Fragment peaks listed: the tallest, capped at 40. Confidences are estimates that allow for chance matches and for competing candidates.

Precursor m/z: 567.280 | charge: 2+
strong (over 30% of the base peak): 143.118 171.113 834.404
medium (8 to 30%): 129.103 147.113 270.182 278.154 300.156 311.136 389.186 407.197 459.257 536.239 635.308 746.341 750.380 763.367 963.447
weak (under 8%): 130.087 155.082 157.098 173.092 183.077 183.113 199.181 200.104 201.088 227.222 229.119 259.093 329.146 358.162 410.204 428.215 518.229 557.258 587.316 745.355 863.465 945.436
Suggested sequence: GLEAQVEEMK
Chance of being right: 0.99
Other possibilities: none
Modifications: none
Share of listed intensity explained: 85%
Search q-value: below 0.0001
From protein: Myosin-11a isoform X1 (myh11a, A0A8M9QFE6)
Location: 1543-1552
Taxon: Danio rerio
Order taken from the database: G1-L2
Interpreted peaks:
y1 147.113
y2 278.154
y3 407.197
y4 536.239
y5 635.308
y6 763.367
y7 834.404
y8 963.447
b2 171.113
b3 300.156
y1-18 129.103
y1-17 130.087
y3-18 389.186
y4-18 518.229
y6-18 745.355
y6-17 746.341
y8-18 945.436
a2 143.118
internal EA-28 173.092
internal EA-18 183.077
internal AQ 200.104
internal EA 201.088
internal VE 229.119
internal EE 259.093
internal EAQ-18 311.136
internal EAQ 329.146
internal VEE 358.162
internal EAQV 428.215

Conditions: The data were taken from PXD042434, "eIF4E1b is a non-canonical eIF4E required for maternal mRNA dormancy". Sample source (organism): Danio rerio. The enzyme used for digestion was trypsin. Fragmentation | HCD.